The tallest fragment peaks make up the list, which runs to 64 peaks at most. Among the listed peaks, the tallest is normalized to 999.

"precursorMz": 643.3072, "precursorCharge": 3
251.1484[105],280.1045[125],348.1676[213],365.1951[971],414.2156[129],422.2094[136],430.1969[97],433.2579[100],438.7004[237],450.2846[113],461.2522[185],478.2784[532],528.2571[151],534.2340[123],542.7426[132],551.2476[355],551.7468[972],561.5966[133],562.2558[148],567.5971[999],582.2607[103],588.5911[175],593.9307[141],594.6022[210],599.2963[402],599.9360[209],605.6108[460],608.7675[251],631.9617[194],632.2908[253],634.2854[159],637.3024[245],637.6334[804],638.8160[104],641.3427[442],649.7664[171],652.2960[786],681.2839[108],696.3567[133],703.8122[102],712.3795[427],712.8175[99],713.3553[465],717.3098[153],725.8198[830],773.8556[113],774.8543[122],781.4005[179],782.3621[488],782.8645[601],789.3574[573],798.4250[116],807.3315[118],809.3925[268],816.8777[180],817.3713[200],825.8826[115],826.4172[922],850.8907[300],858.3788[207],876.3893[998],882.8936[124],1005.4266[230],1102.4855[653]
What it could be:
* INHLYANPESHTEGAM(ox)K	0.99
Molecular formula: C82H126N24O28S
Backbone bonds with an ion: 14 of 16
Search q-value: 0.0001
Observed mass: 1926.900 Da
Residues whose order the peaks leave open: A15-K17
Fragment matches: 251.15 = internal HL, 348.17 = b_3-NH3, 365.20 = b_3, 414.22 = internal HLY, 422.21 = y_4, 438.70 = y_8++, 450.28 = a_4, 461.25 = b_4-NH3, 478.28 = b_4, 528.26 = internal NHLY, 542.74 = y_10-H2O++, 551.25 = y_5, 551.75 = y_10++, 567.60 = y_15+++, 605.61 = y_16+++, 608.77 = y_11++, 634.29 = y_6-H2O, 637.30 = parent-H2O+++, 637.63 = parent-NH3+++, 641.34 = b_5, 652.30 = y_6, 681.28 = internal PESHTE, 712.38 = b_6, 717.31 = y_13-NH3++, 725.82 = y_13++, 773.86 = b_14-NH3++, 782.36 = b_14++, 782.86 = b_14++ iso1, 789.36 = y_7, 798.43 = a_7, 809.39 = b_7-NH3, 826.42 = b_7, 850.89 = y_15++, 858.38 = y_8-H2O, 876.39 = y_8, 882.89 = b_16-NH3++, 1005.43 = y_9, 1102.49 = y_10

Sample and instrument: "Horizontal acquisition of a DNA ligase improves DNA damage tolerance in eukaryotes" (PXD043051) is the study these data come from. Organism(s): Adineta vaga. Sample details: material: whole animal soluble protein extract. The peptides result from digestion with trypsin. Instrument used: timsTOF Pro.